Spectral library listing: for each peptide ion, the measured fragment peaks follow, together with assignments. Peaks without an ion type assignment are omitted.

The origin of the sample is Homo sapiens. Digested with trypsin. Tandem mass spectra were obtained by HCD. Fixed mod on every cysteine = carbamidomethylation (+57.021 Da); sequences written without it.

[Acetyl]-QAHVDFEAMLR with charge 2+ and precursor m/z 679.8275
110.07 405 imm H
120.08 44 imm F
143.08 37 a1
158.09 14 y1-NH3
171.08 234 b1
175.12 134 y1
181.11 155 internal AH-CO
209.10 200 internal AH
209.14 95 internal HV-CO
224.10 36 b2-H2O
237.13 115 internal HV
242.11 50 b2
271.18 29 y2-NH3
288.20 32 y2
308.17 64 internal AHV
351.18 217 a3
361.16 13 b3-H2O
362.14 55 b3-NH3
379.17 532 b3
402.21 14 y3-NH3
419.24 33 y3
423.19 30 internal AHVD
450.25 70 a4
478.24 148 b4
490.28 168 y4
559.28 483 y9++
593.27 88 b5
594.79 226 y10++
619.32 112 y5
670.82 75 precursor-H2O++
671.32 81 precursor-NH3++
740.34 28 b6
766.39 368 y6
864.39 29 y7-NH3
869.38 48 b7
881.42 999 y7
940.42 63 b8
962.48 11 y8-H2O
980.49 814 y8
1071.45 31 b9
1117.55 198 y9
1188.58 147 y10
ID confidence: almost certain

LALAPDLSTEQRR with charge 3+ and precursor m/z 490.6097
157.13 299 a2
175.12 25 y1
185.13 332 b2
256.17 24 internal ALA
298.21 113 b3
341.26 20 a4
369.25 25 b4
445.25 135 y7++
459.28 15 y3
502.76 18 y8++
542.77 26 y9-NH3++
551.29 603 y9++
578.30 13 y10-NH3++
586.81 399 y10++
643.35 999 y11++
678.87 349 y12++
ID confidence: almost certain

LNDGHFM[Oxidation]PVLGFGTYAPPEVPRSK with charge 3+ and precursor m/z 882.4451
120.08 117 imm F
136.08 214 imm Y
141.10 24 internal AP-CO
169.10 25 internal AP
169.13 65 internal PV-CO
197.13 28 internal PV
205.10 30 internal GF
324.16 24 internal PPE
406.74 107 y7++
455.26 779 y8++
487.30 97 y4
490.78 50 y9++
514.24 31 b9++
537.24 22 b5
570.78 26 b10++
586.37 71 y5
599.29 37 b11++
599.79 41 b11++ isotope
672.82 41 b12++
673.32 44 b12++ isotope
701.33 46 b13++
715.41 35 y6
742.85 91 b14-H2O++
751.86 65 b14++
752.36 66 b14++ isotope
767.35 22 b7-CH4SO
812.46 219 y7
824.39 26 b15-H2O++
824.89 45 b15-H2O++ isotope
831.35 118 b7
860.40 22 b16-NH3++
868.91 27 b16++
876.77 21 precursor-NH3+++
892.50 25 y8-NH3
909.52 999 y8
980.55 194 y9
1027.47 77 b9
1140.55 89 b10
1143.61 81 y10
1197.57 56 b11
1244.65 24 y11
1301.69 50 y12
1344.64 32 b12
1484.70 38 b14-H2O
1502.71 21 b14
1736.82 44 b16
1737.82 57 b16 isotope
ID confidence: almost certain

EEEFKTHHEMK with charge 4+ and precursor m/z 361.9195
102.06 396 a1
104.05 90 imm M
110.07 784 imm H
120.08 766 imm F
129.10 999 y1-H2O
130.09 348 y1-NH3
147.11 367 y1
211.12 24 internal TH-CO
221.10 67 internal TH-H2O
239.11 120 internal TH
241.08 164 b2-H2O
249.10 178 internal HE-H2O
267.11 218 internal HE
272.63 186 y4++
275.12 62 internal HH
278.15 138 y2
341.16 50 y5++
353.18 109 y8+++
389.18 120 y3-H2O
391.68 159 y6++
407.19 30 y3
455.73 74 y7++
505.21 28 internal THHE
510.73 74 b8-H2O++
544.25 90 y4
782.36 29 y6
ID confidence: almost certain